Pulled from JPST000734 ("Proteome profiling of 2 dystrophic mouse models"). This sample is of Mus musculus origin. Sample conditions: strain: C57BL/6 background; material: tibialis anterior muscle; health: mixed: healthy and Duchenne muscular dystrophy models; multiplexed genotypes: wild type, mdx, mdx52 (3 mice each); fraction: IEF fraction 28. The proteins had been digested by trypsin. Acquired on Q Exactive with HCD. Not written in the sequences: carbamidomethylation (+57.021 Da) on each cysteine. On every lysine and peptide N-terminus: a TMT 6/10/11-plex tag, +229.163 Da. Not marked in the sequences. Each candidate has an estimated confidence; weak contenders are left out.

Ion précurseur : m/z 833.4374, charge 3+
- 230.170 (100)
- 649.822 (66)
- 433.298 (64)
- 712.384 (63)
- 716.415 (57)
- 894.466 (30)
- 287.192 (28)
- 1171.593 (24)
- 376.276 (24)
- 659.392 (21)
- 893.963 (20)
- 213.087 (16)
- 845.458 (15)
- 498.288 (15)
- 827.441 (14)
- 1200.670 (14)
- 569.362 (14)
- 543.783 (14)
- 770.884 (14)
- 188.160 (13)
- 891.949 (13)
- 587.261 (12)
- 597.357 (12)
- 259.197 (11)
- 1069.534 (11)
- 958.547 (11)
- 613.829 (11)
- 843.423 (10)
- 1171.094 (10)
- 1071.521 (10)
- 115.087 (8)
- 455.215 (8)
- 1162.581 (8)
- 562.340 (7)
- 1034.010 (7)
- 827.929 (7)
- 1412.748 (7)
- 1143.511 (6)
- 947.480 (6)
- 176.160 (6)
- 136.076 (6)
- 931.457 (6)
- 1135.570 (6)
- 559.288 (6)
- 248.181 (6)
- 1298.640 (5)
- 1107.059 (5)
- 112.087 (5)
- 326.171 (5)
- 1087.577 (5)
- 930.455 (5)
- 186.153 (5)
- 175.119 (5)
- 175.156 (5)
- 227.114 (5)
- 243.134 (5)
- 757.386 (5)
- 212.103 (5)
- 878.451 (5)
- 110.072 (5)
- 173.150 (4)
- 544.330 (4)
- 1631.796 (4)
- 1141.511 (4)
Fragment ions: 376.276 (y1), 433.298 (y2), 562.340 (y3), 659.392 (y4), 716.415 (y5), 845.458 (y6), 958.547 (y7), 1087.577 (y8), 1200.670 (y9), 1412.748 (y11), 893.963 (y14++), 287.192 (b1), 498.288 (b3), 597.357 (b4), 712.384 (b5), 843.423 (b6), 930.455 (b7), 543.783 (b8++), 1298.640 (b10), 649.822 (b10++), 770.884 (b12++), 891.949 (b14++), 544.330 (y3-H2O), 1069.534 (b8-NH3), 259.197 (a1), 569.362 (a4), 212.103 (internal PN), 213.087 (internal PD), 243.134 (internal IE), 326.171 (internal PDI), 455.215 (internal PDIE), 112.087 (immonium R-NH3), 230.170 (tag ion), 894.466 (y14++ isotope), 931.457 (b7 isotope)
Peptide: GPNVDMSRPDIEIEGPEGK, probability 99%
Modifications: only the fixed ones | Molecular formula: C101[13C]8H178N26[15N]2O36S | Precursor mass error: +0.6 ppm | Share of listed intensity explained: 76% | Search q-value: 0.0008 | Protein match: AHNAK nucleoprotein (Ahnak, E9Q616) | Order not shown by the fragments: P2-N3, P9-D10